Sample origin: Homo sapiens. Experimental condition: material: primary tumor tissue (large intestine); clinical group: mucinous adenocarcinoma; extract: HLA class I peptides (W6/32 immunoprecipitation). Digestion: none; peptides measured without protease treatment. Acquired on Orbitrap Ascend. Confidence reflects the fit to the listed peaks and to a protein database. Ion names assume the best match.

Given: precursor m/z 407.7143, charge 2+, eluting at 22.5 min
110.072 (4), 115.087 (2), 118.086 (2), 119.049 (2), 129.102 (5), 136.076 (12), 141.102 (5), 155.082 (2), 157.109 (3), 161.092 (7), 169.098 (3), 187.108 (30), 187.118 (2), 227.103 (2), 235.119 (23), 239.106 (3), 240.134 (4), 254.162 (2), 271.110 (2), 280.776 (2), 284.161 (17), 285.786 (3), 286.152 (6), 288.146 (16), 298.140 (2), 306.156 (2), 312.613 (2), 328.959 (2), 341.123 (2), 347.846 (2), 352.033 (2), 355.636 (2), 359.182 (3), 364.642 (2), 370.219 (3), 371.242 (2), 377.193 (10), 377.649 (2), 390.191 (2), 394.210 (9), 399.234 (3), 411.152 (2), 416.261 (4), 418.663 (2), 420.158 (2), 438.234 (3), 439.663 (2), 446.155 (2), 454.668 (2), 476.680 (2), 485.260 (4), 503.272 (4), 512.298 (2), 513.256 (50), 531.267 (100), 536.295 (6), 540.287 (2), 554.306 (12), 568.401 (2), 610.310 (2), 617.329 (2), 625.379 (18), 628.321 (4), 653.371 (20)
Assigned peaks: y2 +PA = 187.11, y3 +P = 284.16, y5 +PG = 438.23, b2 +AP = 169.10, b3 +H = 306.16, b4 +A = 377.19, b6 +PG = 531.27, b7 +P = 628.32, b3-18 = 288.15, b4-18 = 359.18, b6-18 = 513.26, b7-18 = 610.31, a2 = 141.10, a6 = 503.27, internal-PG = 155.08, internal-PH = 235.12, immonium H = 110.07
Best match: APHAPGPPA
Est. probability: 0.95
Matched intensity: 61%; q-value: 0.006; Precursor neutral mass: 813.414 Da; Residues the ladder does not order: A1-P2, P5-G6, P8-A9